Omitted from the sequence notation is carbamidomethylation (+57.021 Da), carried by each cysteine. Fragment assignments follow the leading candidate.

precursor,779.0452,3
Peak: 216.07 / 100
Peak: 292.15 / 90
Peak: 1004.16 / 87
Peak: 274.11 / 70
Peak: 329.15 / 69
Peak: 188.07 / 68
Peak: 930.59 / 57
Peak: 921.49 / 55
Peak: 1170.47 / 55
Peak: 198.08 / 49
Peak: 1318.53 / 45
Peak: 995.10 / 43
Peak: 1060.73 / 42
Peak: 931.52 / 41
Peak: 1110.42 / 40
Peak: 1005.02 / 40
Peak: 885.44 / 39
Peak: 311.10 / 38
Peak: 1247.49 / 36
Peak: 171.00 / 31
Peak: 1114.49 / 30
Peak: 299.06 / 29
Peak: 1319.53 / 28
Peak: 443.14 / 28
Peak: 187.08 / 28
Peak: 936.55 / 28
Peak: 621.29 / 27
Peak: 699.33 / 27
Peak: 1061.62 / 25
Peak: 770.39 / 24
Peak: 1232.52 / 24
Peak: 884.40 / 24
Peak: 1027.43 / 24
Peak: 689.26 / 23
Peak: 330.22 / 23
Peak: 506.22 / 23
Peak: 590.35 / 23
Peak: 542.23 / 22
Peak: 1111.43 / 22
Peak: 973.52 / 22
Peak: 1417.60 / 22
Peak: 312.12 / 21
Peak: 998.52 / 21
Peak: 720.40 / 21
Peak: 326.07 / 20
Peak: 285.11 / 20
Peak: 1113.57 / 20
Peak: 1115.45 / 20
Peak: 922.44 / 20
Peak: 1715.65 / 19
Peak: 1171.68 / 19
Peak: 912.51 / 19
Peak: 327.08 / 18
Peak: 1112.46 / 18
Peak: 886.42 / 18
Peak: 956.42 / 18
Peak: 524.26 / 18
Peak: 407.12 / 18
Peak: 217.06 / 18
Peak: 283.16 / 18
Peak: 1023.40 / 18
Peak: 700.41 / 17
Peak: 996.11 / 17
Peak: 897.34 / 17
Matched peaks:
- y2, 292.15
- y3, 407.12
- y4, 506.22
- y5, 621.29
- y8, 936.55
- y9, 1023.40
- y10, 1110.42
- y11, 1247.49
- y12, 1318.53
- y13, 1417.60
- y17^2, 930.59
- y18^2, 1004.16
- y19^2, 1060.73
- b2, 216.07
- b3, 329.15
- y2-H2O, 274.11
- y17-H2O^2, 921.49
- y18-H2O^2, 995.10
- b2-H2O, 198.08
- a2, 188.07
- b3-H2O or y5^2, 311.10
- b18-NH3^2 or b18-H2O^2, 956.42
- y10 13C, 1111.43
- y12 13C, 1319.53
Sequence: NTLFGTFHVAHSSSLDDVDHK[Label:13C(6)15N(2)]
P(correct): 99%
Modified residues: a heavy SILAC label on K21
Intensity explained: 53%
Species: Homo sapiens
Precursor neutral mass: 2334.114 Da
Residues whose order the peaks leave open: N1-T2, G5-H8, S14-D16, H20-K21

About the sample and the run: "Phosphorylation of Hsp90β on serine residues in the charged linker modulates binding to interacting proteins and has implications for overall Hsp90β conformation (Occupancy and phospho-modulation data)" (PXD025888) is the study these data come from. The material is from Homo sapiens. The instrument was Orbitrap Fusion. MS2 resolution: low (0.5 m/z tolerance).